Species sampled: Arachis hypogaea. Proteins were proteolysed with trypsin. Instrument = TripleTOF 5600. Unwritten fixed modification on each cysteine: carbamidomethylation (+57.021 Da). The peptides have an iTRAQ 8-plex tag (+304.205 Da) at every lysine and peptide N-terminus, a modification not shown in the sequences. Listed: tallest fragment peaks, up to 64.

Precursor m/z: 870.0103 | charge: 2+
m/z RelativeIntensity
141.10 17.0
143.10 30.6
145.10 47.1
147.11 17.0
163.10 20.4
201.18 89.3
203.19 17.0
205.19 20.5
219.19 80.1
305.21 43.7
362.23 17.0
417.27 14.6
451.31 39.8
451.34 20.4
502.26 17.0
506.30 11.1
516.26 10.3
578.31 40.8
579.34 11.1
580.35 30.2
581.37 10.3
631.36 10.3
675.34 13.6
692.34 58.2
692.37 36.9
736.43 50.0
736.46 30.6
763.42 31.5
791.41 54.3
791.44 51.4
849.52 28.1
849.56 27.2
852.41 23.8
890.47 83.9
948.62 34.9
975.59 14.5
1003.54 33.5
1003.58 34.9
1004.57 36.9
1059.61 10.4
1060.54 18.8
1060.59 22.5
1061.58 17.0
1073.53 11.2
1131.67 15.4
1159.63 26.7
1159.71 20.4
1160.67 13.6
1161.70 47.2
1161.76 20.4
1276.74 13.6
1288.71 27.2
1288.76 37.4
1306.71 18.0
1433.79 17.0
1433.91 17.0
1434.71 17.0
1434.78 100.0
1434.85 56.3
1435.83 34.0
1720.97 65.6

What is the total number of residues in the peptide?
11 residues.

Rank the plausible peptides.
1) GTDNVVLGVEK: near certain

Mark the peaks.
ion	m/z
b6	890.47
b4	692.34
b5	791.41
y8	1161.70
b3	578.31
y1	451.31
y6	948.62
b7	1003.58
a5	763.42
y4	736.46
y2	580.35
y5	849.52
b10	1288.71
b9	1159.63
b8	1060.59
b1	362.23
b4-NH3	675.34
y9	1276.74

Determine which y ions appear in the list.
y1, y2, y4, y5, y6, y8 and y9.